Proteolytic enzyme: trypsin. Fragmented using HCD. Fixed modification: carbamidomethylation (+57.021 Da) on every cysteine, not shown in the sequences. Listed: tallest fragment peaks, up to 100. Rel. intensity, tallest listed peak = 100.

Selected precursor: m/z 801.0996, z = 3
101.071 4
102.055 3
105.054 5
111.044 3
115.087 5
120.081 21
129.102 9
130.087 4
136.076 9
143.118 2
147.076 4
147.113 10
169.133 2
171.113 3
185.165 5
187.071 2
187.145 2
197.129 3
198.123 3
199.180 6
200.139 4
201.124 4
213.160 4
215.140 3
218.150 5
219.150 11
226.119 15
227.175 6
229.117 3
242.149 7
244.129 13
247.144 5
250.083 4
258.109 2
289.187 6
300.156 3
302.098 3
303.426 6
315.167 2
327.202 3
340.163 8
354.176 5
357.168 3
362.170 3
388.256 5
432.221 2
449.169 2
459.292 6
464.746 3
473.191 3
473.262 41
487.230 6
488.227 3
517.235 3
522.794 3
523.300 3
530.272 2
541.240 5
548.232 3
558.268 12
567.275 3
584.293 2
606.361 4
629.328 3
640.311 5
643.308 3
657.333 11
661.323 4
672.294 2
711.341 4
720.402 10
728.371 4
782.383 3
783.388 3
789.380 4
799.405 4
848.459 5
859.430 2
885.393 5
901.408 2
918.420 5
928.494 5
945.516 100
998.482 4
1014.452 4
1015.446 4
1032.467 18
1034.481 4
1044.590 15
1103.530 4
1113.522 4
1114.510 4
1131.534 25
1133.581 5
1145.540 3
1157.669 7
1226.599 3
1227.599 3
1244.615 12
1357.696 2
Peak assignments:
147.113	y1
218.150	y2
289.187	y3
388.256	y4
459.292	y5
606.361	y6
720.402	y7
848.459	y8
945.516	y9
473.262	y9++
1044.590	y10
522.794	y10++
1157.669	y11
247.144	b2
362.170	b3
548.232	b5
661.323	b6
789.380	b7
918.420	b8
1032.467	b10
1131.534	b11
1244.615	b12
1357.696	b13
129.102	y1-H2O
130.087	y1-NH3
200.139	y2-H2O
201.124	y2-NH3
928.494	y9-NH3
464.746	y9-NH3++
643.308	b6-H2O
1014.452	b10-H2O
1015.446	b10-NH3
1113.522	b11-H2O
1114.510	b11-NH3
1226.599	b12-H2O
1227.599	b12-NH3
219.150	a2
1103.530	a11
143.118	internal AV-CO
169.133	internal VP-CO
171.113	internal AV
185.165	internal VL-CO
187.071	internal GE
197.129	internal VP
198.123	internal PQ-CO
199.180	internal LI-CO
213.160	internal VL
226.119	internal PQ
227.175	internal LI
242.149	internal LQ
258.109	internal QE
300.156	internal GEL
302.098	internal DGE
327.202	internal GGVL
340.163	internal PQN
432.221	internal NFAV
449.169	internal FDGE
487.230	internal PQNF
558.268	internal PQNFA
657.333	internal PQNFAV
101.071	imm Q
102.055	imm E
120.081	imm F
523.300	y10++ iso1
Possible sequences:
1) VFDGELQEGGVLIVPQNFAVAAK (prob. 99%)
Calculated monoisotopic mass: 2400.2689 Da; Precursor error: +3.4 ppm; Cleavages seen: 19 of 22; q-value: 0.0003; Measured neutral mass: 2400.277 Da; Residues whose order the peaks leave open: V1-F2, G4-E5